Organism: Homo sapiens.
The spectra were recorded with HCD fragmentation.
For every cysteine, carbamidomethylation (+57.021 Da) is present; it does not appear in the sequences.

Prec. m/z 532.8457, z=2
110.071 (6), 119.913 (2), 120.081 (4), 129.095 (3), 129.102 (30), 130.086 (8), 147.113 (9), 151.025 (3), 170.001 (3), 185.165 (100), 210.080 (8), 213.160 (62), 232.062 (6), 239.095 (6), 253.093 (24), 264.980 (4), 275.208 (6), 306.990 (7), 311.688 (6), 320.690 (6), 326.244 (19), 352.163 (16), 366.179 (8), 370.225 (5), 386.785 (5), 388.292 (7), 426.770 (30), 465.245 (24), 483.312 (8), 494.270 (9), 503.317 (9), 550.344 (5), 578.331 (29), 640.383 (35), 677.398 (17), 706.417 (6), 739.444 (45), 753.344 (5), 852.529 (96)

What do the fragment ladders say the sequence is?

Precursor at m/z 532.8457 and 2+, hence neutral mass 1063.677 Da.

y ladder, read from the C-terminal end, beginning with water plus a proton (19.018):
y1 147.113: +128.095 = K
y2 275.208: +128.095 = K
y3 388.292: +113.084 = L/I
y4 503.317: +115.025 = D
y5 640.383: +137.066 = H
y6 739.444: +99.061 = V
y7 852.529: +113.085 = L/I
Interval from the last y ion to the full peptide (MH+): 212.16 = tentatively L/I + V, order unknown

Beginning at a proton (1.007), read the b ions from the N-terminus:
b2 213.160: +212.153 = tentatively L/I + V, order unknown
b3 326.244: +113.084 = L/I
b? 677.398: +351.154 = a gap of unknown composition
Spacing between the final b ion and MH+ minus water: 369.28 = a gap of unknown composition

That gives <gap 212.153>LVHDLKK; these steps do not settle the rest. L is written for L/I.

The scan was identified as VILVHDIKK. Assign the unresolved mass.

212.153: VI, 212.152 by calculation
Total: 1063.675 Da calculated, 1063.677 Da from the precursor.

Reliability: confident, 99%
Fragment assignments: 110.071 [imm(H)] | 129.102 [y(1)-H2O] | 130.086 [y(1)-NH3] | 147.113 [y(1)] | 185.165 [a(2)] | 213.160 [b(2)] | 253.093 [HD internal] | 275.208 [y(2)] | 311.688 [y(5)-H2O^2+] | 320.690 [y(5)^2+] | 326.244 [b(3)] | 352.163 [VHD internal] | 366.179 [HDI internal] | 370.225 [y(6)^2+] | 388.292 [y(3)] | 426.770 [y(7)^2+] | 465.245 [LVHD internal] | 483.312 [y(8)^2+] | 494.270 [HDIK internal] | 503.317 [y(4)] | 640.383 [y(5)] | 677.398 [b(6)] | 739.444 [y(6)] | 852.529 [y(7)]